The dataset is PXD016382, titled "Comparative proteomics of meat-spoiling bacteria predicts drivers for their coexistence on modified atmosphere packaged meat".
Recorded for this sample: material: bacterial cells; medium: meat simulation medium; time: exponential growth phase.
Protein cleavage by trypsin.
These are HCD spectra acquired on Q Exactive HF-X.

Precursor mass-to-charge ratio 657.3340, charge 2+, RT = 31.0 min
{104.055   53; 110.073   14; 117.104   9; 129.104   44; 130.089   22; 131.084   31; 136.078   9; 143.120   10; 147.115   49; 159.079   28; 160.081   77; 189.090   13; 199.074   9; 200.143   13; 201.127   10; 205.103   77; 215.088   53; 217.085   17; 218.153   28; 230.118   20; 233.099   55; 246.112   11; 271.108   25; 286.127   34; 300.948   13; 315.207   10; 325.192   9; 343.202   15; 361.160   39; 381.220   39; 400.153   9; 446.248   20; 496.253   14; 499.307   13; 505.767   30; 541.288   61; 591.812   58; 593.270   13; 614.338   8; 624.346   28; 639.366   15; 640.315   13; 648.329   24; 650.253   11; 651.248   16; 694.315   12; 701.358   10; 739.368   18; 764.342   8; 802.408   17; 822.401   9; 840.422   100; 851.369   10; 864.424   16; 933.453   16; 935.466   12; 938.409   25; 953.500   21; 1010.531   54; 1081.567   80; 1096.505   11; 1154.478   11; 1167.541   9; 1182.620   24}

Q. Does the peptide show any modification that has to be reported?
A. No reportable modification.

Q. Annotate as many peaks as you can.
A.
104.055	imm M
129.104	y_1-18
130.089	y_1-17
136.078	imm Y
147.115	y_1
189.090	internal TD-28
199.074	internal TD-18
200.143	y_2-18
201.127	y_2-17
205.103	a_2
215.088	b_2-18
217.085	internal TD
218.153	y_2
230.118	internal TAG
233.099	b_2
286.127	b_3-18
343.202	internal TAGI
361.160	b_4
381.220	y_3
496.253	y_4
505.767	y_9^2+
541.288	y_10^2+
591.812	y_11^2+
624.346	y_5
648.329	p-18^2+
739.368	y_6
840.422	y_7
933.453	b_9
953.500	y_8
1010.531	y_9
1081.567	y_10
1096.505	b_10
1167.541	b_11
1182.620	y_11

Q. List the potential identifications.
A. MTAGITDKDYAK
Estimated probability: 99%

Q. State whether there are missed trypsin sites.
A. Number missed: 1, directly after K8.